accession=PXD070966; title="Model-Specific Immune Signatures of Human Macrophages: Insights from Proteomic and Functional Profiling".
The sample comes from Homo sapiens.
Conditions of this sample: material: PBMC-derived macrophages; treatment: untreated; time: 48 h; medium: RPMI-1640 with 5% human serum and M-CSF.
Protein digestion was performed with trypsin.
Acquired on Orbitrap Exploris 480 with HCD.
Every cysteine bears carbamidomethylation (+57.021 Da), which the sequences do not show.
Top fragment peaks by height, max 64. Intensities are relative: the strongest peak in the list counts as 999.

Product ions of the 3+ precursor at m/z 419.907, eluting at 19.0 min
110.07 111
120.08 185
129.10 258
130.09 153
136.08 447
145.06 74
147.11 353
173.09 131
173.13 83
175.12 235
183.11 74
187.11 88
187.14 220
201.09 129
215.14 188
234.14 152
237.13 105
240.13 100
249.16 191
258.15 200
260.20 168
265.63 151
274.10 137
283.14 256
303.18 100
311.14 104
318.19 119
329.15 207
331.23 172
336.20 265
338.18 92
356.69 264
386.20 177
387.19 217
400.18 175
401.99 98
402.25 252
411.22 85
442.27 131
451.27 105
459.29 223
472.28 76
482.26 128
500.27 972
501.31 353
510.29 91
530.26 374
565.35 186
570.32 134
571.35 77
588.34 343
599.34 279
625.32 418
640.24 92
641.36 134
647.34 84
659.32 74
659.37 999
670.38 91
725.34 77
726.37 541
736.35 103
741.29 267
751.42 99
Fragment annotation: 147.11 is y1; 260.20 is y2; 331.23 is y3; 459.29 is y4; 588.34 is y5; 659.37 is y6; 258.15 is b2; 387.19 is b3; 500.27 is b4; 599.34 is b5; 670.38 is b6; 129.10 is y1-H2O; 130.09 is y1-NH3; 442.27 is y4-NH3; 570.32 is y5-H2O; 641.36 is y6-H2O; 240.13 is b2-H2O; 482.26 is b4-H2O; 472.28 is a4; 571.35 is a5; 311.14 is internal AEQ-H2O; 329.15 is internal AEQ; 400.18 is internal AEQA
Possible peptides:
* KEELVAEQAIK, 95%
* KEELVAEQALK, 5%
Mass alone cannot separate the I and L versions.
Mods: none; Molecular formula: C55H96N14O19; Theoretical neutral mass: 1256.6976 Da; Intensity explained: 44%; Bond coverage: 9 of 10; Precursor neutral mass: 1256.699 Da